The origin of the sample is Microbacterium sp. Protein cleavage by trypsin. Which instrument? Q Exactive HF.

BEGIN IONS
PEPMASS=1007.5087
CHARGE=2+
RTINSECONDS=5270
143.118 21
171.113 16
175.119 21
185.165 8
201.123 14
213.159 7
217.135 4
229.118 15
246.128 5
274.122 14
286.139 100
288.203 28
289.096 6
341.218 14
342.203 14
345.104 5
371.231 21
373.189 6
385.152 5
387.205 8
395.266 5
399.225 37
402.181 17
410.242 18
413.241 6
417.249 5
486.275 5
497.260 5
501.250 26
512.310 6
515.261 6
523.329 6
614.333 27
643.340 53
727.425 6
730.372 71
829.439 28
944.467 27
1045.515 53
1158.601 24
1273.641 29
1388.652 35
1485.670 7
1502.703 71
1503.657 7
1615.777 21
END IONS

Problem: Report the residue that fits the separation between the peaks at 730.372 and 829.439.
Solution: Taking the difference yields 99.067, in agreement with valine (V), residue mass 99.068.

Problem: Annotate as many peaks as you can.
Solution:
y1 175.119
y2 288.203
y3 417.249
y5 643.340
y6 730.372
y7 829.439
y8 944.467
y9 1045.515
y10 1158.601
y11 1273.641
y12 1388.652
y13 1502.703
y14 1615.777
b2 171.113
b3 286.139
b4 399.225
b5 512.310
y13-NH3 1485.670
a2 143.118
a4 371.231
internal-DL-CO 201.123
internal-DL 229.118
internal-LLN 341.218
internal-DLL 342.203
internal-NDD 345.104

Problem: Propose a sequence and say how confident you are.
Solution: AVDLLNDDLTDVSPEEIR
Match probability: 90%
Alternative assignments: none

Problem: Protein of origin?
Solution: Protein GrpE (grpE_1, A0A4Y4B639, Microbacterium maritypicum), residues 11 to 28.

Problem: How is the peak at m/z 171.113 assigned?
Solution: m/z 171.113 is assigned as b2, that is, the first 2 residues (AV), charge 1+.

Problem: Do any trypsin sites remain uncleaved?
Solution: None present.